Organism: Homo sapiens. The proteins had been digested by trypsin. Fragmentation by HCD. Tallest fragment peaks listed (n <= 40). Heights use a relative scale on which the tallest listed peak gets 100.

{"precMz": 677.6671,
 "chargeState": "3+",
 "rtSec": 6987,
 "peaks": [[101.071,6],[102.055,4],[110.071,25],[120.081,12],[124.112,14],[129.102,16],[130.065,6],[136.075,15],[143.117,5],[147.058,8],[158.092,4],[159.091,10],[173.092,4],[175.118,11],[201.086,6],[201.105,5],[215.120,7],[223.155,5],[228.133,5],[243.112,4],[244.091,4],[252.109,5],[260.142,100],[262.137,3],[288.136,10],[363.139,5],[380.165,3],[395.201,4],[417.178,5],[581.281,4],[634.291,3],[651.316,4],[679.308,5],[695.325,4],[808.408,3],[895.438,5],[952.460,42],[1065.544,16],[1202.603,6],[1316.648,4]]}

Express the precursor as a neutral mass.
2029.979 Da, the result of (m/z minus 1.00728) times 3.

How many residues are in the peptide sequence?
The peptide has 17 residues.

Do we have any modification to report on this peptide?
Yes, list carbamylation on the N-terminus.

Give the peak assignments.
175.118 -> y1+ +R, 395.201 -> y3+ +GY, 581.281 -> y4+ +W, 695.325 -> y5+ +N, 808.408 -> y6+ +L, 895.438 -> y7+ +S, 952.460 -> y8+ +G, 1065.544 -> y9+ +I, 1202.603 -> y10+ +H, 1316.648 -> y11+ +N, 288.136 -> b2+ +(carb)-MI, 417.178 -> b3+ +E, 158.092 -> y1-NH3+, 147.058 -> a1+, 260.142 -> a2+, 173.092 -> EA-CO internal, 201.086 -> EA internal, 228.133 -> VQ internal, 252.109 -> NH internal, 380.165 -> QNH internal, 101.071 -> imm. Q, 102.055 -> imm. E, 110.071 -> imm. H, 136.075 -> imm. Y, 159.091 -> imm. W

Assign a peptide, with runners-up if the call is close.
1. (carb)-MIEAVQNHIGSLNWGYR: secure, 99%

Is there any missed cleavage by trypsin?
Zero missed sites.

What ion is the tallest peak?
Identity of m/z 260.142: a2+ - the first 2 residues (MI), charge 1+, minus CO.

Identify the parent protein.
Thioredoxin reductase 1, cytoplasmic (TXNRD1, Q16881), residues 251 to 267.

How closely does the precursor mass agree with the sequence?
Calculation gives m/z 677.6670, hence an error of +0.1 ppm.